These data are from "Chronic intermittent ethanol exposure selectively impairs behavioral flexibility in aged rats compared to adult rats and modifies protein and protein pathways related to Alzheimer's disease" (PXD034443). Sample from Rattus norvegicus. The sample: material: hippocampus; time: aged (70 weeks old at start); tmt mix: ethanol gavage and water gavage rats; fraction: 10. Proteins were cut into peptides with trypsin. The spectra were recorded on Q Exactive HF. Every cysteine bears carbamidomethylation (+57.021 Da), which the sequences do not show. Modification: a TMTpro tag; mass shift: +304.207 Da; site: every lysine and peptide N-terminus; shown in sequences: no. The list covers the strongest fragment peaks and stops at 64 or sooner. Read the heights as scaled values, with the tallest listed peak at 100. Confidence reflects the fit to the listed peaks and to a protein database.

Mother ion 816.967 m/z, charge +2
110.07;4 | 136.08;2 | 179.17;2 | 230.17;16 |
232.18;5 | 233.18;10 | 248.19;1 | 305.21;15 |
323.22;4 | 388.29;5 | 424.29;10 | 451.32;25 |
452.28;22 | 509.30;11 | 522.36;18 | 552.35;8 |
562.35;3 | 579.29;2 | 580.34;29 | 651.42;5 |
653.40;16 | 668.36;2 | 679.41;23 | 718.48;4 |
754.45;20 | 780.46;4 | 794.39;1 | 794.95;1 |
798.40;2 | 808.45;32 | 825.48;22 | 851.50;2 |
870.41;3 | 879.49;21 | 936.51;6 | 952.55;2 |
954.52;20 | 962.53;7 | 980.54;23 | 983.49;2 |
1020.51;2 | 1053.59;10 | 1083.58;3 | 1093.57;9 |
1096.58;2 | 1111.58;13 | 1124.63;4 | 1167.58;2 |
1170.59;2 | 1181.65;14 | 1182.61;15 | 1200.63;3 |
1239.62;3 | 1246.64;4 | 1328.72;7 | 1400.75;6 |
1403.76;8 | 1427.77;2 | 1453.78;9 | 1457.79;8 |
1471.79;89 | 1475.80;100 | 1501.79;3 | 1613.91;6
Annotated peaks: 451.32: y1 +K, 522.36: y2 +A, 653.40: y3 +M, 754.45: y4 +T, 825.48: y5 +A, 954.52: y6 +E, 1053.59: y7 +V, 1124.63: y8 +A, 1181.65: y9 +G, 452.28: b1 +F, 509.30: b2 +G, 580.34: b3 +A, 679.41: b4 +V, 808.45: b5 +E, 879.49: b6 +A, 980.54: b7 +T, 1111.58: b8 +M, 1182.61: b9 +A, 936.51: y6-H2O, 962.53: b7-H2O, 1093.57: b8-H2O, 424.29: a1, 552.35: a3, 651.42: a4, 780.46: a5, 851.50: a6, 952.55: a7, 1083.58: a8, 305.21: whole tag
Assignment: FGAVEATMAK
Conf.: very strong
Modifications: only the fixed ones; Formula: C61[13C]14H123N13[15N]4O20S; Matched intensity: 56%; Backbone bonds with an ion: 9 of 9; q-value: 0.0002